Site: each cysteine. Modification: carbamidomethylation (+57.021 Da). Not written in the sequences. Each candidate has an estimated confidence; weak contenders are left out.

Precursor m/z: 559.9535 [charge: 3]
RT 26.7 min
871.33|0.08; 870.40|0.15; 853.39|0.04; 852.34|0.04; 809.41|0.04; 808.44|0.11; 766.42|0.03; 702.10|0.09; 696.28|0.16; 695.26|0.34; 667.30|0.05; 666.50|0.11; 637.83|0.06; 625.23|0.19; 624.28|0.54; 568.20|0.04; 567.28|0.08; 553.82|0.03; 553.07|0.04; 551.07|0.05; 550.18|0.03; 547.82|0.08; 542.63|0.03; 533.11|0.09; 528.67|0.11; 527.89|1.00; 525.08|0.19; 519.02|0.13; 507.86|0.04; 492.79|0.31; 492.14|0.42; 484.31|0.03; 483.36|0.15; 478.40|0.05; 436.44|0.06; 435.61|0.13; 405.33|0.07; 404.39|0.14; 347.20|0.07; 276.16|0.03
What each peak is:
276.16,y2+
347.20,y3+
567.28,y5+
624.28,y6+
695.26,y7+
808.44,y8+
870.40,b10+
435.61,b10++
492.14,b11++
527.89,b12++
637.83,b14++
666.50,b15++
702.10,b16++
550.18,y5-NH3+
853.39,b10-NH3+
483.36,b11-H2O++
519.02,b12-H2O++
625.23,y6+ iso1
696.28,y7+ iso1
809.41,y8+ iso1
871.33,b10+ iso1
Shortlist: {"QVATAVGDGAIAGYGAEK": 0.90}
Formula: C72H116N20O26
Bonds covered: 7 of 17
Measured neutral mass: 1676.839 Da
Order not shown by the fragments: Q1-A10, E17-K18

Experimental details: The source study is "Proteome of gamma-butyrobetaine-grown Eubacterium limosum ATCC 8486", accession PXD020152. The sample material stems from Eubacterium limosum. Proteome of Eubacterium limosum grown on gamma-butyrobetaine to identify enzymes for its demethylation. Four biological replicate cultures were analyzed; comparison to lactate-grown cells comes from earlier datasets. Conditions of this sample: strain: ATCC 8486; genome: CP019962.1; material: cells; treatment: gamma-butyrobetaine as growth substrate; dose: 50 mM; medium: defined anaerobic low salt medium. Protein digestion was performed with trypsin. Tandem mass spectra were obtained on Orbitrap Fusion. Fragment m/z values are accurate only to about 0.5.